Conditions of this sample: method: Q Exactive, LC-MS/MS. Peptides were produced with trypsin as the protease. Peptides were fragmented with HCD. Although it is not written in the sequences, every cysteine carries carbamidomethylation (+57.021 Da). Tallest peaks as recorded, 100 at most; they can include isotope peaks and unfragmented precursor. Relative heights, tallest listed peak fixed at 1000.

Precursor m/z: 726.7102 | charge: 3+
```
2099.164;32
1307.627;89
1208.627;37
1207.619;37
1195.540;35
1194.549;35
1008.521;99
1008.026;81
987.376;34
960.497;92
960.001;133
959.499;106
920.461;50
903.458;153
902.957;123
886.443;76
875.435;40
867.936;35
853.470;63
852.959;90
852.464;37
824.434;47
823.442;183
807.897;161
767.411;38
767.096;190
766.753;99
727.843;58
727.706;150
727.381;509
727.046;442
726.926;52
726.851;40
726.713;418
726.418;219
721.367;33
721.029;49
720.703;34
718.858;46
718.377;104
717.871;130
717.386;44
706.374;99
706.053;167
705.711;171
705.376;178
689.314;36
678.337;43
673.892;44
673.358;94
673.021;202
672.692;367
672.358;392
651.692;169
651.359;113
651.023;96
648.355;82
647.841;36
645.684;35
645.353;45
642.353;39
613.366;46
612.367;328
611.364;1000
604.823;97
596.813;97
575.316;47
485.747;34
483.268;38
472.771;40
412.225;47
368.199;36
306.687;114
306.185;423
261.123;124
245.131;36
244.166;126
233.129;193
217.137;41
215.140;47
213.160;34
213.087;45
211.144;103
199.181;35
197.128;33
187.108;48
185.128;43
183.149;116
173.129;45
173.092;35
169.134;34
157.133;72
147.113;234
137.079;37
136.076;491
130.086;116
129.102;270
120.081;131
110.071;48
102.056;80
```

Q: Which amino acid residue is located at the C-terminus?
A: K = lysine.

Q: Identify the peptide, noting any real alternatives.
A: YPLAVRPFYTM(ox)PDPRNPK
Match confidence: 99%

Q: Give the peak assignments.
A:
Imm-F	120.08
y1-H2O	129.10
y1-NH3	130.09
Imm-Y	136.08
Imm-Y M+1	137.08
y1	147.11
int. LA-CO	157.13
int. PL-CO	183.15
int. LA	185.13
int. PL	211.14
int. PD	213.09
a2	233.13
y2	244.17
b2	261.12
y5(2+)	306.19
y5(2+) M+1	306.69
y7(2+)	412.23
b8(2+)	472.77
y8(2+)	485.75
b10(2+)	604.82
y5	611.36
y5 M+1	612.37
y5 M+2	613.37
y17(3+)	672.36
y17(3+) M+1	672.69
y17(3+) M+2	673.02
y17(3+) M+3	673.36
b11(2+)	678.34
precursor-CH4SO(3+)	705.38
precursor-CH4SO(3+) M+1	705.71
b12-H2O(2+)	717.87
b12-H2O(2+) M+1	718.38
precursor-H2O(3+)	720.70
precursor(3+)	726.71
precursor(3+) M+1	727.05
precursor(3+) M+2	727.38
y7	823.44
y15(2+)	902.96
y15(2+) M+1	903.46
y16(2+)	959.50
y16(2+) M+1	960.00
y16(2+) M+2	960.50
y17(2+)	1008.03
y17(2+) M+1	1008.52